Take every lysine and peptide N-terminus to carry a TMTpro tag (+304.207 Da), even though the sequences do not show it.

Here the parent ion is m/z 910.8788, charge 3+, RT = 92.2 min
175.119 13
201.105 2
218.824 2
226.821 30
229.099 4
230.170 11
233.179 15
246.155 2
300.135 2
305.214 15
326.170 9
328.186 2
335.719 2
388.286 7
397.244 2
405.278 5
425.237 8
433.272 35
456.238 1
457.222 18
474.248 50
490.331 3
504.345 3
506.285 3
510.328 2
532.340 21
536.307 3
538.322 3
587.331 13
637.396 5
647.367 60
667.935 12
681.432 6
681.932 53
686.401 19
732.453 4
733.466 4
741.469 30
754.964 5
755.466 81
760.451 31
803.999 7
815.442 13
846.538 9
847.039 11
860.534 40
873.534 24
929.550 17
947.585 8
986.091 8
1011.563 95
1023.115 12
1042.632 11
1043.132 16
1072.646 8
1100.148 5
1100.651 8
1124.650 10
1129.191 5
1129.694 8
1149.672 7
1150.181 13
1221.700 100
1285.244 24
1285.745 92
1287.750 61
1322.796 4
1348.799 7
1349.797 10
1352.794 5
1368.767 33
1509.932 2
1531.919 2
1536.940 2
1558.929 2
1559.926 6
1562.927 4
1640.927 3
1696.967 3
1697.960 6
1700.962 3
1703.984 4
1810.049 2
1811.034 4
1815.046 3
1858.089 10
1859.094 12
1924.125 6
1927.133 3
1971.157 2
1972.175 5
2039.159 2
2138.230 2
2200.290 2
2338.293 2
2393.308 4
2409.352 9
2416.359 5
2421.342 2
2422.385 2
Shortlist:
1) QVDILGKFPLPVEVIPMAR, probability 99%
Mods: only the fixed ones; Calculated monoisotopic mass: 2729.6163 Da; Matched intensity: 68%; Bond coverage: 15 of 18; Neutral mass: 2729.615 Da; Order taken from the database: G6-K7, P11-V12, P16-M17
Assigned peaks:
y1	175.119
int. PM-CO	201.105
int. PM	229.099
y2	246.155
int. PMA	300.135
tag ion	305.214
int. PVE	326.170
int. VDI	328.186
a1	405.278
int. PVEV	425.237
b1	433.272
y4-H2O	456.238
y4-NH3	457.222
y4	474.248
int. GK	490.331
a2	504.345
y9++	506.285
b2	532.340
int. PLPVE	536.307
int. PVEVI	538.322
y5	587.331
int. GKF	637.396
b3	647.367
b7++	681.932
y6	686.401
a4	732.453
b8++	755.466
b4	760.451
b9++	803.999
y7	815.442
b10++	860.534
b5	873.534
y14++	929.550
y15++	986.091
y9	1011.563
b13++	1023.115
y16++	1042.632
y16++ isotope	1043.132
b14++	1072.646
y17++	1100.148
y17++ isotope	1100.651
y10	1124.650
b15++	1129.191
b15++ isotope	1129.694
y18++	1149.672
y18++ isotope	1150.181
y11	1221.700
y12	1368.767
b8	1509.932
y14	1858.089
y14 isotope	1859.094
y15	1971.157
y15 isotope	1972.175

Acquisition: Proteolysis was carried out with trypsin. Analysis was carried out on Orbitrap Fusion Lumos.